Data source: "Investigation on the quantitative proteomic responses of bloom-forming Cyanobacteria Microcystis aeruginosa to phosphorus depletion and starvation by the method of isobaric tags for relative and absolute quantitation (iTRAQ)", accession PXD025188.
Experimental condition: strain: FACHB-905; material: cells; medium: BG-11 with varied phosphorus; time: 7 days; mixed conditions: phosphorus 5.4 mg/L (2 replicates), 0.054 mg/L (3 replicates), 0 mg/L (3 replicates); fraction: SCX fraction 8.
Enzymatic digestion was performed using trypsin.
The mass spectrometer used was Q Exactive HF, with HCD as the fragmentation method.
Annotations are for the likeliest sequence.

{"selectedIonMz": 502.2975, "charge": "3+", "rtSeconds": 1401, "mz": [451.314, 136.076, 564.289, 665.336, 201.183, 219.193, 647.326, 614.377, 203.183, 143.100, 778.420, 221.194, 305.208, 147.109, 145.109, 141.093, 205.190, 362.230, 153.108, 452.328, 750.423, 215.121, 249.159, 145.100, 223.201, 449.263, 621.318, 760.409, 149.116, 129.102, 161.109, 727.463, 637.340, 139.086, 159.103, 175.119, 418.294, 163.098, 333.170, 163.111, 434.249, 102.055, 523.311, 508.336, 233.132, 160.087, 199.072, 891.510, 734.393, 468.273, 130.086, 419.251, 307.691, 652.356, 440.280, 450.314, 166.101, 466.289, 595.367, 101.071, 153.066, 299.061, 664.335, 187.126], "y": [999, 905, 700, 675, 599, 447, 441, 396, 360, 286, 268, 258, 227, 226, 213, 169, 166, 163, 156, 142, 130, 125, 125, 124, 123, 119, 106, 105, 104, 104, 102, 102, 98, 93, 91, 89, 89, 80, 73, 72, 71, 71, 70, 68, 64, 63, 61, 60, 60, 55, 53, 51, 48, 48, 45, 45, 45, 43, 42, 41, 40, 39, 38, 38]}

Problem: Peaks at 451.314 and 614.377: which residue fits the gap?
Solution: Peak-to-peak difference 163.063; matches tyrosine (Y), residue mass 163.063.

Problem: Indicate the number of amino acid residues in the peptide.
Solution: 8 residues long.

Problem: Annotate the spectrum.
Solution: [(451.314, "y(1)"), (614.377, "y(2)"), (307.691, "y(2)²⁺"), (727.463, "y(3)"), (362.230, "b(1)"), (449.263, "b(2)"), (564.289, "b(3)"), (665.336, "b(4)"), (778.420, "b(5)"), (891.510, "b(6)"), (647.326, "b(4)-H2O"), (760.409, "b(5)-H2O"), (637.340, "a(4)"), (750.423, "a(5)"), (136.076, "imm Y"), (305.208, "cleaved tag")]

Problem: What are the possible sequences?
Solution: [iTRAQ8plex]-GSDTILYK[iTRAQ8plex] (0.99)

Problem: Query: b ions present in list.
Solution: b1, b2, b3, b4, b5 and b6.

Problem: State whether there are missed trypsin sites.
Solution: None.